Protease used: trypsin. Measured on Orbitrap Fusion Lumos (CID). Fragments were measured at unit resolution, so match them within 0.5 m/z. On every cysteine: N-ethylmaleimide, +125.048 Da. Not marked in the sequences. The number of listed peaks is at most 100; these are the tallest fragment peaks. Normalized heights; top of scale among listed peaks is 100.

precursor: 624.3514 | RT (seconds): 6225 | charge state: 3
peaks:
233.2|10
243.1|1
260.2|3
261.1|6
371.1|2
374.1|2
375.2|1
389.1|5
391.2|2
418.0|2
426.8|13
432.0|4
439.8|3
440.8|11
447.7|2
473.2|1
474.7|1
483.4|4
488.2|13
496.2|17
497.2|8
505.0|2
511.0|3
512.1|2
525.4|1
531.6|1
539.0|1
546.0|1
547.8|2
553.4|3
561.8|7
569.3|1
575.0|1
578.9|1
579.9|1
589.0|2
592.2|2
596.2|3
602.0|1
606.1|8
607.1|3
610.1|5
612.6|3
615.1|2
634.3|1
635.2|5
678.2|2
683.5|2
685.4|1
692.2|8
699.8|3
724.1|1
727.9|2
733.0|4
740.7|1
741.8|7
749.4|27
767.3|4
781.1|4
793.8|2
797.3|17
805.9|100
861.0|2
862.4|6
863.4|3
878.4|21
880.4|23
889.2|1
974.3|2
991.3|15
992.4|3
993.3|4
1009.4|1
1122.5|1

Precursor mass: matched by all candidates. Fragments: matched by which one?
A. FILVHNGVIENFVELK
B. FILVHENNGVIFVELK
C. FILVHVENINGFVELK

A = FILVHNGVIENFVELK. Series b and y, matched ions: 30 for A, 18 for B and 15 for C.

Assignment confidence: near certain
Matched peaks: {"y14(2+)": 805.9, "y6 or y13(2+)": 749.4, "b8": 880.4, "y7": 878.4, "y8(2+)": 496.2, "y8": 991.3, "y4": 488.2, "b8(2+)": 440.8, "a2": 233.2, "b12(2+)": 692.2, "b10(2+)": 561.8, "b13(2+)": 741.8, "b2": 261.1, "y5": 635.2, "y3": 389.1, "y12(2+)": 699.8, "y8 13C": 992.4, "y7(2+)": 439.8, "y2": 260.2, "y3-H2O": 371.1}